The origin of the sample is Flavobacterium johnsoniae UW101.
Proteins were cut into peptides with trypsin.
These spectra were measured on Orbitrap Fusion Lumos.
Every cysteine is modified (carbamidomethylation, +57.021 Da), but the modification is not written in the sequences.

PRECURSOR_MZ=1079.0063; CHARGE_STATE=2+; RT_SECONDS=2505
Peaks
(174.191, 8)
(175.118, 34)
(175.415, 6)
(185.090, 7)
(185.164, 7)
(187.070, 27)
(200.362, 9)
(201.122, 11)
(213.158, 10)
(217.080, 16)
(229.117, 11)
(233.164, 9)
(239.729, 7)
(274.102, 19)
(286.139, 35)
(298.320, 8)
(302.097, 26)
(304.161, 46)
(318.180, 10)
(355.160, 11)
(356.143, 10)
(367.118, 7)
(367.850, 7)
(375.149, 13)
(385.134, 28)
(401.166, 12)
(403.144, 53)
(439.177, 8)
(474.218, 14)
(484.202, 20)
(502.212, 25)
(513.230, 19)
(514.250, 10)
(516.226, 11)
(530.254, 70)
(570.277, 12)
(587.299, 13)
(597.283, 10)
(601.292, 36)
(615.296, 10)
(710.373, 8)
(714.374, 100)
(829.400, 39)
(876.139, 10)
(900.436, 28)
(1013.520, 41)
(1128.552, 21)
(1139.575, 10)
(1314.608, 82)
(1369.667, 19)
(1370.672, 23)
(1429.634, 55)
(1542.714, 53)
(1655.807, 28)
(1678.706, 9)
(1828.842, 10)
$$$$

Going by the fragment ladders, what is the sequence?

The precursor at m/z 1079.0063, charge 2+, has a neutral mass of 2155.998 Da.

Series: y; read from: C-terminus; start: water plus a proton (19.018):
y1 175.118: +156.100 = R
y2 304.161: +129.043 = E
y4 530.254: +226.093 = a gap that could be E + P
y5 601.292: +71.038 = A
y6 714.374: +113.082 = L/I
y7 829.400: +115.026 = D
y9 1013.520: +184.120 = a gap that could be A + L/I
y10 1128.552: +115.032 = D
y12 1314.608: +186.056 = a gap that could be A + D, or E + G
y13 1429.634: +115.026 = D
y14 1542.714: +113.080 = L/I
y15 1655.807: +113.093 = L/I
Final y -> MH+: 501.20 = unidentified residues

b series, read from the N-terminus, beginning at a proton (1.007):
b2 217.080: +216.073 = a gap that could be D + T, or E + S
b3 274.102: +57.022 = G
b4 403.144: +129.042 = E
b5 502.212: +99.068 = V
b6 615.296: +113.084 = L/I
b? 900.436: +285.140 = a gap that could be E + R, or V + W

The complement of y 1314.608 lies 57.03 from b 900.436: G
The complement of y 1128.552 lies 129.02 from b 900.436: E

What the steps support is <216.073>GEVLLDGED<184.120>DLA<226.093>ER; they leave the rest open. Read L as L or I.

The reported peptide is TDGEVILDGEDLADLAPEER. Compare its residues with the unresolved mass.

216.073 = TD (calculated 216.075)
184.120 = LA (calculated 184.121)
226.093 = PE (calculated 226.095)
Peptide mass: 2156.012 Da (calculated).

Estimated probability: 0.99
Matched peaks:
ion	m/z
y(1)	175.118
y(2)	304.161
y(4)	530.254
y(5)	601.292
y(6)	714.374
y(7)	829.400
y(9)	1013.520
y(10)	1128.552
y(12)	1314.608
y(13)	1429.634
y(14)	1542.714
y(15)	1655.807
b(2)	217.080
b(3)	274.102
b(4)	403.144
b(5)	502.212
b(6)	615.296
b(9)	900.436
y(4)-NH3	513.230
b(4)-H2O	385.134
b(5)-H2O	484.202
b(6)-H2O	597.283
b(7)-H2O	710.373
a(4)	375.149
a(5)	474.218
a(6)	587.299
int(VI-CO)	185.164
int(GE)	187.070
int(EV-CO)	201.122
int(VI)	213.158
int(EV)	229.117
int(GEV)	286.139
int(DGE)	302.097
int(PEE)	356.143
int(DGEV)	401.166